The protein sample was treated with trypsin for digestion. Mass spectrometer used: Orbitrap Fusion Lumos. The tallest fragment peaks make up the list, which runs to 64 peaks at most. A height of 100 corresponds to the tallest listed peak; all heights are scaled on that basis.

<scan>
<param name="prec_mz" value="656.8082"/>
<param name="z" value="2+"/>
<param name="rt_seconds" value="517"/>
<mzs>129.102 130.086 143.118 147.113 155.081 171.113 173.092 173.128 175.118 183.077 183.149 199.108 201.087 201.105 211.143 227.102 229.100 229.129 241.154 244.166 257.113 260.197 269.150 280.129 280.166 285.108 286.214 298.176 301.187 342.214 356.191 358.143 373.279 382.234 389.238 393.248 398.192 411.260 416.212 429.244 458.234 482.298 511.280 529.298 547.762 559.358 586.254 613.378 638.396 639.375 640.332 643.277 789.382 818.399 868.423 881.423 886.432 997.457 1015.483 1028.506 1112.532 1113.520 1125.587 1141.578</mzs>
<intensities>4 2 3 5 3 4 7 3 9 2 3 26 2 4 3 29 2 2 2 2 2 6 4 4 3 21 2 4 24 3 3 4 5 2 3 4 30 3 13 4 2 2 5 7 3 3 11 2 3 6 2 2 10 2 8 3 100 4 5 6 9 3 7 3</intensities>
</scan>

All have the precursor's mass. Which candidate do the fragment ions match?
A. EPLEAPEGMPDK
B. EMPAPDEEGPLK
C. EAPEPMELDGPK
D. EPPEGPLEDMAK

C
b and y ions that find a matching peak: 2 for A, 3 for B, 10 for C and 2 for D.

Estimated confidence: 0.99
Peaks accounted for:
mz,ion
147.113,y1
244.166,y2
301.187,y3
416.212,y4
529.298,y5
789.382,y7
886.432,y8
1015.483,y9
1112.532,y10
201.087,b2
129.102,y1-H2O
130.086,y1-NH3
640.332,y6-H2O
868.423,y8-H2O
997.457,y9-H2O
547.762,y10-H2O 2+
183.077,b2-H2O
280.129,b3-H2O
173.092,a2
155.081,internal-GP
199.108,internal-PE-CO
201.105,internal-PM-CO
227.102,internal-PE
229.100,internal-PM
358.143,internal-EPM
586.254,internal-PMELD
643.277,internal-PMELDG